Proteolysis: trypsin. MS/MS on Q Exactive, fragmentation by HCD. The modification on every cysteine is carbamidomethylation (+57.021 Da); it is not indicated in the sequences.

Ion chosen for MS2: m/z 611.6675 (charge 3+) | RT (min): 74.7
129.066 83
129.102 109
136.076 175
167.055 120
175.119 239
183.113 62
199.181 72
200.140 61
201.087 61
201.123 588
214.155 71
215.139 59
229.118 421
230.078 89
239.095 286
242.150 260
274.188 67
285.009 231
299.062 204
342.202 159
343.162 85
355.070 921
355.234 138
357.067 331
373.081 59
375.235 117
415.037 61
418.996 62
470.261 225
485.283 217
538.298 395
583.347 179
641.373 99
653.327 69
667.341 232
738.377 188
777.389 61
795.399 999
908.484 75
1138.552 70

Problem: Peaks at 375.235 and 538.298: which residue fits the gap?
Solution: The separation is 163.063, consistent with tyrosine (Y) at residue mass 163.063.

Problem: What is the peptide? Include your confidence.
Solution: DLLQIIDNIGAEYTVR
Probability correct: 0.99
Not ruled out: none in contention

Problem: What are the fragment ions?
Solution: 795.399 = y7, 201.123 = a2, 229.118 = b2, 538.298 = y4, 242.150 = internal-LQ, 175.119 = y1, 667.341 = y5, 470.261 = b4, 738.377 = y6, 583.347 = b5, 136.076 = imm(Y), 342.202 = b3, 355.234 = internal-LLQ, 375.235 = y3, 230.078 = internal-DN, 343.162 = internal-IDN, 129.066 = internal-GA, 908.484 = y8, 214.155 = internal-LQ-CO, 274.188 = y2, 777.389 = y7-H2O, 201.087 = internal-AE

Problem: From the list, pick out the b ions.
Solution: b2, b3, b4 and b5.

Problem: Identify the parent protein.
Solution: DUF2117 domain-containing protein (HA285_07460, A0A7J4MXE3, Methanothermobacter thermautotrophicus), residues 356 to 371; the same sequence is also encoded elsewhere (other genes: 1).

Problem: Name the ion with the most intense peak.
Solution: The peak at m/z 795.399 is y7: the last 7 residues (GAEYTVR), charge 1+.